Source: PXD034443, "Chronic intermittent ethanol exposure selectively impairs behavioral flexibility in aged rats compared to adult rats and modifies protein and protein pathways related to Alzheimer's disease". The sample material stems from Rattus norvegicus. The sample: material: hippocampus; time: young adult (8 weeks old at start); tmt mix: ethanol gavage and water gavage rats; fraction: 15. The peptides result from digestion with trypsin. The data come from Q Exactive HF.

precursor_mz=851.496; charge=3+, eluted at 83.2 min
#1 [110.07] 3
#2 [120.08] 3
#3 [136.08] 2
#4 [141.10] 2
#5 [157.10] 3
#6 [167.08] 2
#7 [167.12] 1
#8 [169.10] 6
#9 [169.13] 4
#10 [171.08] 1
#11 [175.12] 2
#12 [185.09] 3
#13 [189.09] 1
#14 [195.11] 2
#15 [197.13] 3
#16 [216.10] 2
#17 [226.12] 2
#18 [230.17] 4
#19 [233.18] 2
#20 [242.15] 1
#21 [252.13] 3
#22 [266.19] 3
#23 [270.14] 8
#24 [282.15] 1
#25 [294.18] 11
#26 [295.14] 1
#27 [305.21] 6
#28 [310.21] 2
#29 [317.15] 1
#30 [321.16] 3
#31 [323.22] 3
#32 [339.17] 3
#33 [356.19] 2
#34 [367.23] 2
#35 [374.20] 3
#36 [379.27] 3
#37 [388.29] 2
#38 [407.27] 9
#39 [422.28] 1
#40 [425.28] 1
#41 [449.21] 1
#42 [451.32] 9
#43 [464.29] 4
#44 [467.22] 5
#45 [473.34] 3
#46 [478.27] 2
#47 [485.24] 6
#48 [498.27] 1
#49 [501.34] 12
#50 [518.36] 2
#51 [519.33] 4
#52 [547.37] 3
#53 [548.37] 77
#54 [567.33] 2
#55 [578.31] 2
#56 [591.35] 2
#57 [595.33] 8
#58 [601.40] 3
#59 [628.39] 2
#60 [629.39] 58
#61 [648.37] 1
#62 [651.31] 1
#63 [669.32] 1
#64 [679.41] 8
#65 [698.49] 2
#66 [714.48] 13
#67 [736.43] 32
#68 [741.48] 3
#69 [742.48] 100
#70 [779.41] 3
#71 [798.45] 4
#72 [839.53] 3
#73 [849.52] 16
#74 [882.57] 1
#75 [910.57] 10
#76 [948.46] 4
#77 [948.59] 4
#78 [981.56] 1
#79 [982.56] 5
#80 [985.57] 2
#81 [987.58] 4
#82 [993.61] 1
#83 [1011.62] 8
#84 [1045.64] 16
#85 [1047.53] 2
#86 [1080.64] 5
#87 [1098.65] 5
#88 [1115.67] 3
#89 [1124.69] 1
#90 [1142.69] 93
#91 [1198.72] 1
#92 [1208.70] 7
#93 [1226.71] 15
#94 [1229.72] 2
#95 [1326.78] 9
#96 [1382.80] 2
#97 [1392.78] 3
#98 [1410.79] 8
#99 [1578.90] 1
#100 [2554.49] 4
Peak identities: PA-CO internal = 141.10; PS-CO internal = 157.10; PS-H2O internal = 167.08; PP-CO internal = 167.12; PA internal = 169.10; PV-CO internal = 169.13; TS-H2O internal = 171.08; PS internal = 185.09; TS internal = 189.09; PP internal = 195.11; PV internal = 197.13; SQ internal = 216.10; QP internal = 226.12; QI internal = 242.15; PAT-H2O internal = 252.13; PAT internal = 270.14; PSP internal = 282.15; PPV internal = 294.18; tag ion = 305.21; PVL internal = 310.21; TSQ internal = 317.15; PVLG internal = 367.23; PPVL internal = 407.27; y1 = 451.32; PPVLG internal = 464.29; a2 = 473.34; PSPPV internal = 478.27; PATSQ internal = 485.24; PVLGM internal = 498.27; b2 = 501.34; y2 = 548.37; PSPPVL internal = 591.35; PPVLGM internal = 595.33; a3 = 601.40; b3 = 629.39; y3 = 679.41; a4 = 714.48; y4 = 736.43; b4 = 742.48; b5 = 839.53; y5 = 849.52; a6 = 882.57; b6 = 910.57; y6 = 948.59; b7-H2O = 993.61; b7 = 1011.62; y7 = 1045.64; b8-H2O = 1080.64; b8 = 1098.65; y8 = 1142.69; b9-H2O = 1208.70; b9 = 1226.71; y9 = 1229.72; y10 = 1326.78; a11 = 1382.80; b11-H2O = 1392.78; b11 = 1410.79
Proposed sequence: [TMTpro]-PVQIPATSQPSPPVLGMPK[TMTpro]
P(correct): 99%
Formula: C104[13C]14H196N24[15N]4O31S
Calculated mass: 2551.4693 Da
Matched intensity: 85%
Bonds covered: 17 of 18
Protein's organism: Rattus norvegicus
Observed mass: 2551.466 Da
Order not shown by the fragments: P1-V2